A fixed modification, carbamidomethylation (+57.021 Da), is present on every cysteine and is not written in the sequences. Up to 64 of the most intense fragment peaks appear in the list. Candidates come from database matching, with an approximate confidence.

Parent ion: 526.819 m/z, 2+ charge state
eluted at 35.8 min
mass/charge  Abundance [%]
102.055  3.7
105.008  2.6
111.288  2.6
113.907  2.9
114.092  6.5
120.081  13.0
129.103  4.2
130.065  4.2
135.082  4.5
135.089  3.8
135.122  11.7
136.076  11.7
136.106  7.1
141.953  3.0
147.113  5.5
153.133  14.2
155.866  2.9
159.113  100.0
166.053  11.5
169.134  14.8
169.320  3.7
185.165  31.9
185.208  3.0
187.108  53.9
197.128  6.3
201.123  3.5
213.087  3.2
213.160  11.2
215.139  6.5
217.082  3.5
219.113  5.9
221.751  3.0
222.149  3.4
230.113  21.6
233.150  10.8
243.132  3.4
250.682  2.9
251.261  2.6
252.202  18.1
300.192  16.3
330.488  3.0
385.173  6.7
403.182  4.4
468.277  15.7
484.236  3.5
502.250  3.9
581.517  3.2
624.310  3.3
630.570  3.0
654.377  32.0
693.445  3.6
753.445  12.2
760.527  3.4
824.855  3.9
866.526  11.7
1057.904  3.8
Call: SVLVSVSEVK[Label:13C(6)]
Confidence in the match: very high, 99%
PTMs: a heavy SILAC label on K10
Monoisotopic mass: 1051.6221 Da
Bonds covered: 6 of 9
What each peak is:
  102.055 imm E
  135.122 y1-H2O+
  136.106 y1-NH3+
  153.133 y1+
  159.113 a2+
  185.165 internal VL-CO
  187.108 b2+
  213.160 internal VL
  217.082 internal SE
  252.202 y2+
  300.192 b3+
  403.182 internal SVSE
  468.277 y4+
  654.377 y6+
  753.445 y7+
  866.526 y8+

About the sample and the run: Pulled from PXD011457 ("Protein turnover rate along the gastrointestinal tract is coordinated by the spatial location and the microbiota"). The sample was obtained from Mus musculus. The sample: treatment: germ-free. The peptides result from digestion with trypsin. Fragmented using HCD.